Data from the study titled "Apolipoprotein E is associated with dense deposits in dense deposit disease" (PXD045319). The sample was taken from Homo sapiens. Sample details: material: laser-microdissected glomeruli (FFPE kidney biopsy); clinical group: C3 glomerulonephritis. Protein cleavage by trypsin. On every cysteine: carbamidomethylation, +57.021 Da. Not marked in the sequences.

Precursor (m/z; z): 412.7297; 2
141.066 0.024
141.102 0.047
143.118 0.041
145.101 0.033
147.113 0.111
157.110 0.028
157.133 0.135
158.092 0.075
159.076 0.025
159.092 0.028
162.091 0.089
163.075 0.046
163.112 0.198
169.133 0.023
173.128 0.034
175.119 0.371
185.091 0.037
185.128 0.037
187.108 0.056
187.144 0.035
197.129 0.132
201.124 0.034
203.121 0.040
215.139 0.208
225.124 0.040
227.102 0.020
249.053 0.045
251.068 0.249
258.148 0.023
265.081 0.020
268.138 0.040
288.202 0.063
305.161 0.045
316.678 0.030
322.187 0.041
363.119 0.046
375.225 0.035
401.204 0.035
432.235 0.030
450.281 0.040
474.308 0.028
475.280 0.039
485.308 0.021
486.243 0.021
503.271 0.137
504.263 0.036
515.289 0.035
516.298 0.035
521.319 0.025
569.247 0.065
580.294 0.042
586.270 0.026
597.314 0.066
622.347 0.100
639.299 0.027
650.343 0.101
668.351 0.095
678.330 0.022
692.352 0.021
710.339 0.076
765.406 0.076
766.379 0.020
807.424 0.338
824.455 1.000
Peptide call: RAGFAFR (0.99)
Mods: none
Mass error: -0.6 ppm
Matched intensity: 43%
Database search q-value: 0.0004
Organism: Homo sapiens
Measured neutral mass: 823.445 Da
Order not shown by the fragments: G3-F4
Marked peaks: p+ 824.455; y1+ 175.119; b5+ 503.271; b6+ 650.343; a6+ 622.347; y6+ 668.351; y1-NH3+ 158.092; y5+ 597.314; y2-NH3+ 305.161; y2+ 322.187; b3-NH3+ 268.138; a5+ 475.280; b4+ 432.235; y1-H2O+ 157.110; b5-NH3+ 486.243